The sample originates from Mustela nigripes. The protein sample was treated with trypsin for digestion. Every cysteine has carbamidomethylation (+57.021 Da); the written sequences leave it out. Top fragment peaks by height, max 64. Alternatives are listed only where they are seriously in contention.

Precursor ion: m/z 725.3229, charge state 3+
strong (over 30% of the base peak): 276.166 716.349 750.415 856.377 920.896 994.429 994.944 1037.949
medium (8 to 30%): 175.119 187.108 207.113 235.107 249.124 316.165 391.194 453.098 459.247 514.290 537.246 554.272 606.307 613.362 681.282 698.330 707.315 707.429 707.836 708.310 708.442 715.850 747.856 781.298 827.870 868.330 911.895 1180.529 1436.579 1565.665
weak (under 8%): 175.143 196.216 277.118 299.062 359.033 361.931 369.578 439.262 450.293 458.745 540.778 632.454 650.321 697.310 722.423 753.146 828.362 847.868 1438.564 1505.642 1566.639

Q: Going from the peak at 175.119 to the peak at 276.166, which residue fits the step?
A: The gap is 101.047, which matches threonine (T), residue mass 101.048.

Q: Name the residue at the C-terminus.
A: R, arginine.

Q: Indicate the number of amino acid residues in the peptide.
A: Peptide length = 20 residues.

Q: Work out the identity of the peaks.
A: 175.12 y1 +R, 276.17 y2 +T, 391.19 y3 +D, 1180.53 y11, 747.86 y14²⁺ +TGR, 827.87 y15²⁺ +C, 856.38 y16²⁺ +G, 920.90 y17²⁺ +E, 1037.95 y19²⁺ +SF, 187.11 b2 +VS, 994.43 b9, 847.87 y16-NH3²⁺, 911.90 y17-H2O²⁺, 316.17 b3-H2O, 537.25 b10-H2O²⁺, 207.11 internal SF-CO, 235.11 internal SF, 249.12 internal FE-CO, 277.12 internal FE

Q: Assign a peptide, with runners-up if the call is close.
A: VSFEGCTGRPGTAYNADDTR (99%)